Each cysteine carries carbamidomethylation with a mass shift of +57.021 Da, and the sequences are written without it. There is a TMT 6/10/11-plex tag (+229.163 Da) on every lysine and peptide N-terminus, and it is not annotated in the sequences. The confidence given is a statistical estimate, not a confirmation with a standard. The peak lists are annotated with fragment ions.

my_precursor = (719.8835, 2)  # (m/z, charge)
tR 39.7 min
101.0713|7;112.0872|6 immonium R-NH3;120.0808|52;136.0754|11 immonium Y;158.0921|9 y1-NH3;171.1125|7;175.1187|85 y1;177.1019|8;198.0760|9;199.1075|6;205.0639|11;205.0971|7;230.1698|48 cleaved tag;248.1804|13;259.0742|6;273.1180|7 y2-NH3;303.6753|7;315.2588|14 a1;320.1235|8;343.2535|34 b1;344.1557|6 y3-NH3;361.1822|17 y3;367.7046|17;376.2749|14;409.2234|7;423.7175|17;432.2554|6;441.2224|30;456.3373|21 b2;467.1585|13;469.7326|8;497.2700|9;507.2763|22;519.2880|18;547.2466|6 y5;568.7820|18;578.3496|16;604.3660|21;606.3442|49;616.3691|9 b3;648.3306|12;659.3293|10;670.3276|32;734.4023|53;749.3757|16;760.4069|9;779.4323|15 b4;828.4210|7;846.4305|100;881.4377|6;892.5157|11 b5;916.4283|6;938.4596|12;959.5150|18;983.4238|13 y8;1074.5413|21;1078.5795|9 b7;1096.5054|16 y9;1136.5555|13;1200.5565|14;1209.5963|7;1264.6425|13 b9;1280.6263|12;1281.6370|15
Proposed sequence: LICYIGEADR
Chance of being right: 99%
Modified residues: only the fixed ones; Precursor error: +2.5 ppm; Intensity explained: 31%; Cleavages seen: 7 of 9; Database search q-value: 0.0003; From protein: DUF190 domain-containing protein (DQK91_07210, A0A6P1ZK95); Residues: 13-22; Species: Oceanidesulfovibrio marinus; Measured neutral mass: 1437.752 Da
Likely co-fragmented peptide: YGGVQM[+15.9949]GFDLPTESGSLR, 3+, precursor 720.36. Ions: y4 432.2554, b3 507.2763, y5 519.2880, b4 606.3442, y6 648.3306, b5 734.4023, y7 749.3757, y8 846.4305, b6 881.4377, b7 938.4596, y9 959.5150, y10 1074.5413, b9 1200.5565

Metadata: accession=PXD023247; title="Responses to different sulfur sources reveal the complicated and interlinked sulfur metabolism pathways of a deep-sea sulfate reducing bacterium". organism=Oceanidesulfovibrio marinus. Recorded for this sample: run type: fraction series; strain: CS1; material: cells. Proteins were cut into peptides with trypsin. Measured on Q Exactive Plus (HCD).